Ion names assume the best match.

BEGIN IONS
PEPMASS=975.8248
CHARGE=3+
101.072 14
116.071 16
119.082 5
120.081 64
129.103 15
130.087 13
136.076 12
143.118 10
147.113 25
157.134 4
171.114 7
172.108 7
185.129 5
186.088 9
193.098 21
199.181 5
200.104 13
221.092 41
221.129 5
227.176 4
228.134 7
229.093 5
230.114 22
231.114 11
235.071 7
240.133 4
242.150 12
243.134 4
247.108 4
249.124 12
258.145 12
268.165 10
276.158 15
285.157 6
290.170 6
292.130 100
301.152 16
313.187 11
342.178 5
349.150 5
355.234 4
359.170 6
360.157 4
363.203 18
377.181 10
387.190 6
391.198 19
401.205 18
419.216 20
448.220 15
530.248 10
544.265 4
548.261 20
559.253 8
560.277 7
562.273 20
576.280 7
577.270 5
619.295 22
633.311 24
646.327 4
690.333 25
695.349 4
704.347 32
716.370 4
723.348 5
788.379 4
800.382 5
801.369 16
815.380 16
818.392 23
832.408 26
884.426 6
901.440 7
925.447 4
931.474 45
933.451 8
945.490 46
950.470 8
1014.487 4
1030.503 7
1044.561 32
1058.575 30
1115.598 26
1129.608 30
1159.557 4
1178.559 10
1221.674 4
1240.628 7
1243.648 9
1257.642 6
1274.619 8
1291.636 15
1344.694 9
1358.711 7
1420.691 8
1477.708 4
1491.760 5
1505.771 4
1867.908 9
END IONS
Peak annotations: 147.11 is y1, 276.16 is y2, 419.22 is y3, 548.26 is y4, 619.30 is y5, 690.33 is y6, 818.39 is y7, 931.47 is y8, 1044.56 is y9, 1115.60 is y10, 1243.65 is y11, 1344.69 is y12, 1491.76 is y13, 221.09 is b2, 292.13 is b3, 391.20 is b4, 448.22 is b5, 576.28 is b6, 723.35 is b7, 950.47 is b9, 1178.56 is b11, 1291.64 is b12, 129.10 is y1-H2O, 130.09 is y1-NH3, 258.15 is y2-H2O, 401.21 is y3-H2O, 530.25 is y4-H2O, 800.38 is y7-H2O, 801.37 is y7-NH3, 559.25 is b6-NH3, 933.45 is b9-NH3, 1274.62 is b12-NH3, 193.10 is a2, 363.20 is a4, 695.35 is a7, 143.12 is internal AV-CO, 157.13 is internal AI-CO, 171.11 is internal AV, 172.11 is internal QA-CO, 185.13 is internal AI, 186.09 is internal GQ, 199.18 is internal IL-CO, 200.10 is internal QA, 221.13 is internal FT-CO, 227.18 is internal IL, 228.13 is internal NL, 229.09 is internal NN, 230.11 is internal TQ, 231.11 is internal FT-H2O, 242.15 is internal LQ, 249.12 is internal FT, 285.16 is internal VGQ, 301.15 is internal TQA, 313.19 is internal QAI, 342.18 is internal NLN, 355.23 is internal ILQ, 359.17 is internal FTQ-H2O, 377.18 is internal FTQ, 101.07 is imm(Q), 120.08 is imm(F), 136.08 is imm(Y)
Leading candidate: GYAVGQFNLNNLE[Methyl]FTQAILQAAEE[Methyl]EK, probability 55%; or GYAVGQFNLNNLEFTQAILQAAE[Methyl]E[Methyl]EK, probability 15%
These differ only in where the modification sits.

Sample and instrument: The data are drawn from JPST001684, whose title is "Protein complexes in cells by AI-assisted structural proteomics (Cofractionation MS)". organism=Bacillus subtilis subsp. subtilis str. 168. Sample details: strain: 168. Proteins were proteolysed with trypsin. The mass spectrometer was Q Exactive.